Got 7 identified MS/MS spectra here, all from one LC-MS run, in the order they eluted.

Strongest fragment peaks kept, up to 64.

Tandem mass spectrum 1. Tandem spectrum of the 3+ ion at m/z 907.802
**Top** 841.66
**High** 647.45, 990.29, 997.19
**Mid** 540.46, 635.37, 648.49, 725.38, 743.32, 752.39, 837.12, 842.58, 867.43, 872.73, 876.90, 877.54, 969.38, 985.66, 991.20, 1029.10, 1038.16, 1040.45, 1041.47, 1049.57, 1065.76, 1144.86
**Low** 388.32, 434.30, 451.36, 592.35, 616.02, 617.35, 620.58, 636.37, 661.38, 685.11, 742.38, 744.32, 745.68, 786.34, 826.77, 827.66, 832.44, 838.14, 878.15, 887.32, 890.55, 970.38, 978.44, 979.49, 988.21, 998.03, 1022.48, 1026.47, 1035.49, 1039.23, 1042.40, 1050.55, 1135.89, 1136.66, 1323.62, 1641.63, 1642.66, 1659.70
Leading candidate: [TMTpro]-EGTC[Carbamidomethyl]PEAPTDEC[Trioxidation]K[TMTpro]PVK[TMTpro]
How sure: very likely
Close rivals: none
Calculated monoisotopic mass: 2720.3819 Da
Matched intensity: 32%
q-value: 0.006
Protein match: Serotransferrin (TF, P02787)
Order not shown by the fragments: G2-T3, P5-E6, P8-C12, P14-V15
Annotated peaks: y1 at 451.36, y4++ at 540.46, b3 at 592.35, y3 at 647.45, y3 iso1 at 648.49, b4 at 752.39, y9++ at 837.12, y10++ at 872.73, b6 at 978.44, b6 iso1 at 979.49, y12++ at 985.66, b13-H2O++ at 1029.10, b13++ at 1038.16, b7 at 1049.57, b7 iso1 at 1050.55, y13++ at 1065.76, y15++ at 1144.86

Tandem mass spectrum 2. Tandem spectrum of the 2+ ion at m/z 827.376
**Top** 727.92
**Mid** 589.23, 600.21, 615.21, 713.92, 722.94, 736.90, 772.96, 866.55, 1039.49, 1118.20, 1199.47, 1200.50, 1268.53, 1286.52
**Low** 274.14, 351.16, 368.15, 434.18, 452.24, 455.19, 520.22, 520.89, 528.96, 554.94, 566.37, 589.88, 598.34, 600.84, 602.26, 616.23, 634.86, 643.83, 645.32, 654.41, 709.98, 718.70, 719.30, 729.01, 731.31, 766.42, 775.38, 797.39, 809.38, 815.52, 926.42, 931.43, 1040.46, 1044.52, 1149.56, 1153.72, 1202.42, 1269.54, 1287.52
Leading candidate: [TMTpro]-FSEEELC[Carbamidomethyl]SWY
How sure: near certain
Close rivals: none
Calculated monoisotopic mass: 1652.7353 Da
Matched intensity: 25%
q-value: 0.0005
Protein match: Recoverin (RCVRN, P35243)
Order not shown by the fragments: S2-E4, W9-Y10
Annotated peaks: y2 at 368.15, b1 at 452.24, y3 at 455.19, y4 at 615.21, y4 iso1 at 616.23, b4 at 797.39, b5 at 926.42, b6 at 1039.49, b6 iso1 at 1040.46, b7 at 1199.47, b7 iso1 at 1200.50, b8-H2O at 1268.53, b8 at 1286.52, b8 iso1 at 1287.52

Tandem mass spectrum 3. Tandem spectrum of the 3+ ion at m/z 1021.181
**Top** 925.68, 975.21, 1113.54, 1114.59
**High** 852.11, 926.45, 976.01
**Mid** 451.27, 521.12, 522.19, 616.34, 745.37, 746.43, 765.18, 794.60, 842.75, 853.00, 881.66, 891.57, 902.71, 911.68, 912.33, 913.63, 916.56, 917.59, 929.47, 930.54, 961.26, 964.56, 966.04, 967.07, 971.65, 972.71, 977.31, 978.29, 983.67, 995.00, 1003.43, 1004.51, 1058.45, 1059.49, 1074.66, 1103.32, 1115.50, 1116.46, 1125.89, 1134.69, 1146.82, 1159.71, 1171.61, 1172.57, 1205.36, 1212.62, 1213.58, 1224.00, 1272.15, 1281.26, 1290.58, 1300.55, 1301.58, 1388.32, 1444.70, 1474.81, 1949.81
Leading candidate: [TMTpro]-GPGQGDLELEDGDDFVSPALELSGALR
How sure: very likely
Close rivals: none
Calculated monoisotopic mass: 3060.5212 Da
Matched intensity: 59%
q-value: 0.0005
Protein match: Nidogen-1 (NID1, P14543)
Order not shown by the fragments: G1-E8, D11-D13, S17-L20, L22-R27
Annotated peaks: y6 at 616.34, y7 at 745.37, b13++ at 794.60, b14-H2O++ at 842.75, b14++ at 852.11, y17++ at 881.66, b7-NH3 or y9-NH3 at 912.33, b15-H2O++ at 916.56, b15++ at 925.68, y9 or b7 at 929.47, b16-H2O++ at 966.04, b16++ at 975.21, b8 at 1058.45, b8 iso1 at 1059.49, y11 at 1113.54, y11 iso1 at 1114.59, b9 at 1171.61, b9 iso1 at 1172.57, y12 at 1212.62, y12 iso1 at 1213.58, b21++ at 1224.00, b10 at 1300.55, a12 or b26++ at 1444.70, y14 at 1474.81

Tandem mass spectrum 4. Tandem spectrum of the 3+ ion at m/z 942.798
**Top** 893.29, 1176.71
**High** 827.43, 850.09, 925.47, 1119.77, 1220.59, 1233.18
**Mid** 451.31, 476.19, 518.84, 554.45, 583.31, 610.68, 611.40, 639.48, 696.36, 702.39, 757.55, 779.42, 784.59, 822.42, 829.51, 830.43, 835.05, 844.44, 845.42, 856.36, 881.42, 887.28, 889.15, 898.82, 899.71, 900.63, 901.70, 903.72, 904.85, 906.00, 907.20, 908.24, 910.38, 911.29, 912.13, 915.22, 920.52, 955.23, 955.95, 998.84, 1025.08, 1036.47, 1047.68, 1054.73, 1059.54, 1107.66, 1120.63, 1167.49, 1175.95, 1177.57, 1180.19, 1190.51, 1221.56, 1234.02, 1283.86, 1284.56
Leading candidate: [TMTpro]-LC[Carbamidomethyl]EVTEAIGDC[Carbamidomethyl]ENLSELILTEN
How sure: very likely
Close rivals: none
Calculated monoisotopic mass: 2825.3635 Da
Matched intensity: 13%
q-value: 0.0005
Protein match: Protein scribble homolog (SCRIB, Q14160)
Order not shown by the fragments: L1-E6, G9-L14, S15-E16, L19-N22
Annotated peaks: y4 at 476.19, y6 at 702.39, b14++ at 955.23, b6 at 1036.47, b7 at 1107.66, b17++ at 1119.77, b8 at 1220.59, b8 iso1 at 1221.56

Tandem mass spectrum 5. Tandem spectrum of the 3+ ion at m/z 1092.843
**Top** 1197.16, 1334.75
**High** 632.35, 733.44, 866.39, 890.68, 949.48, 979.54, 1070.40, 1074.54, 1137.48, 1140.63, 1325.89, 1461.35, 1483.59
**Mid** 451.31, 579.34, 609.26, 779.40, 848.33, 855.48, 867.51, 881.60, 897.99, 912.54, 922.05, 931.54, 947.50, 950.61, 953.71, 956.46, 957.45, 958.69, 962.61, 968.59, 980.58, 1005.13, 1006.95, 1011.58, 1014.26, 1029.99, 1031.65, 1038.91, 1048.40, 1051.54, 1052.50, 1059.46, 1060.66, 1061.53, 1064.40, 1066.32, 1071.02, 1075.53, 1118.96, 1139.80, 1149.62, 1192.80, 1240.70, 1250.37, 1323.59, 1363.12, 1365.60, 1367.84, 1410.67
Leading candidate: [TMTpro]-EVVTSEDGSDC[Carbamidomethyl]PEAMDLGTLSGIGTLDGF
How sure: near certain
Close rivals: none
Calculated monoisotopic mass: 3275.5022 Da
Matched intensity: 55%
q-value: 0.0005
Protein match: Fibrinogen alpha chain (FGA, P02671)
Order not shown by the fragments: E1-V3, S5-E6, G8-D10, P12-M15, D16-L17, G18-T19, G22-I23, L26-F29
Annotated peaks: y4 at 451.31, y6 at 609.26, b3 at 632.35, b4 at 733.44, y8 at 779.40, y9-H2O at 848.33, y9 at 866.39, y9 iso1 at 867.51, b15-H2O++ at 947.50, b6 at 949.48, b6 iso1 at 950.61, b15++ at 956.46, y10 at 979.54, y10 iso1 at 980.58, b17-H2O++ at 1061.53, b7 at 1064.40, b17++ at 1070.40, y12 at 1137.48, b19-H2O++ at 1140.63, b19++ at 1149.62, b20-H2O++ at 1197.16, b21-H2O++ at 1240.70, b10 at 1323.59, b23++ at 1334.75, b24++ at 1363.12, y14 at 1365.60, b26-H2O++ at 1461.35, b11 at 1483.59

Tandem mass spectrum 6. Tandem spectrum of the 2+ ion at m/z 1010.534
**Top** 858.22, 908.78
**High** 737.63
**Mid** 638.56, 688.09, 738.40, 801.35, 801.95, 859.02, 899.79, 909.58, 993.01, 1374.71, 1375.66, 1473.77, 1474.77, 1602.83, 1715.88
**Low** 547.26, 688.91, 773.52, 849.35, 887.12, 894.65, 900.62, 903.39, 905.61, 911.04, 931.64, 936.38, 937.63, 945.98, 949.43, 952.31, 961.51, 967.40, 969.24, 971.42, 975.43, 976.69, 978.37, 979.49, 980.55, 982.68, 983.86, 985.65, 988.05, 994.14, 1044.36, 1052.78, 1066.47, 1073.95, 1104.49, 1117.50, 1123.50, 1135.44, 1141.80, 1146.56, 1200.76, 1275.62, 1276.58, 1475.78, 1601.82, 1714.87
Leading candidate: [TMTpro]-GLAEDIENEVVQITW
How sure: very likely
Close rivals: none
Calculated monoisotopic mass: 2019.0485 Da
Matched intensity: 16%
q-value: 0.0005
Protein match: 116 kDa U5 small nuclear ribonucleoprotein component (EFTUD2, Q15029)
Order not shown by the fragments: G1-A3, E4-I6, E7-N8, T14-W15
Annotated peaks: y4 at 547.26, b6 at 903.39, y8-NH3 at 971.42, y9 at 1117.50, b8 at 1146.56, b9 at 1275.62, b10 at 1374.71, b10 iso1 at 1375.66, b11 at 1473.77, y12 at 1474.77, y12 iso1 at 1475.78, b12 at 1601.82, b13 at 1714.87

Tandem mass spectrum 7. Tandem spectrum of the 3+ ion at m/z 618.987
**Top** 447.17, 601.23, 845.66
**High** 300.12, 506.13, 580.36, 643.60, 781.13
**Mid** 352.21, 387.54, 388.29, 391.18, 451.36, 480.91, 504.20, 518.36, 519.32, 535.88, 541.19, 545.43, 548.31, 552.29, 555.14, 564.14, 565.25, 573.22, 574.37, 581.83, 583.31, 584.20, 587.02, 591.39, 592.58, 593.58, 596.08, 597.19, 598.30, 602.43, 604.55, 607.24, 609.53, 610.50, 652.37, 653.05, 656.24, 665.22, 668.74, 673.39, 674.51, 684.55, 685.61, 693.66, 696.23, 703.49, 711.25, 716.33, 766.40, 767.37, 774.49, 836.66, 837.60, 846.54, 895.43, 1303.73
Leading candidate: [TMTpro]-AVEVAWETLQEEF
How sure: very likely
Close rivals: none
Calculated monoisotopic mass: 1853.9372 Da
Matched intensity: 39%
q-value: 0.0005
Protein match: Dynamin-like GTPase OPA1, mitochondrial (OPA1, O60313)
Order not shown by the fragments: A1-E3
Annotated peaks: a2 at 447.17, b6++ at 480.91, b7++ at 545.43, y4 at 552.29, b8-H2O++ at 587.02, b8++ at 596.08, b3 at 604.55, b9-H2O++ at 643.60, b9++ at 652.37, y5 at 665.22, b4 at 703.49, b10++ at 716.33, y6 at 766.40, b5 at 774.49, b11++ at 781.13, b12-H2O++ at 836.66, b12++ at 845.66, y7 at 895.43, b9 at 1303.73

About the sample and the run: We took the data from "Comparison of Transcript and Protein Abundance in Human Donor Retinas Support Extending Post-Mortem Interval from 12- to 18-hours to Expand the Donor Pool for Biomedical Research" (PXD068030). Taxonomy: Homo sapiens. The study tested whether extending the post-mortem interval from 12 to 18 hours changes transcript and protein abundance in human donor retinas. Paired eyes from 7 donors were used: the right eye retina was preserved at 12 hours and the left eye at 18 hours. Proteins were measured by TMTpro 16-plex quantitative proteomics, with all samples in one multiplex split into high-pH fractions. Recorded for this sample: material: retina (macular punch inferior to fovea); mixed in multiplex: post-mortem interval 12 h and 18 h, 7 donors; fraction: high pH fraction 21% acetonitrile. The peptides come from proteins digested with trypsin. The fragmentation method was CID, and the measurements were made on Orbitrap Eclipse. Fragment masses are of low resolution, good to about 0.5 m/z.